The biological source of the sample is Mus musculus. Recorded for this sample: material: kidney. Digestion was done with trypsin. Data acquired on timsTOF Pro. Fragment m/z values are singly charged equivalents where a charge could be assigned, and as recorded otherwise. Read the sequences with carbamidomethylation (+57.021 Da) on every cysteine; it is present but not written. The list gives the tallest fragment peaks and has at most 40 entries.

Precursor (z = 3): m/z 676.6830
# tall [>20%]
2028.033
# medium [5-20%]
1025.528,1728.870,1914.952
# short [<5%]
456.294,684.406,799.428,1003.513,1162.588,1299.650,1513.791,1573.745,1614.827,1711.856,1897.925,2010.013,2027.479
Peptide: LWNTK(hib)HHPEDVEPALR [highly likely, 85%]; something else [less likely, 15%]
PTMs: hydroxyisobutyrylation on K5; Elemental formula: C91H138N26O27; Calculated mass: 2027.0225 Da; Cleavages seen: 10 of 15; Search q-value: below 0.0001
Fragment annotation: parent (2028.033), y14 (1728.870), y15 (1914.952), y9 (1025.528), y13 (1614.827), y11 (1299.650), y15-NH3 (1897.925), b7 (1003.513), y12 (1513.791), y14-NH3 (1711.856), y4 (456.294), y10 (1162.588), y7 (799.428), y6 (684.406)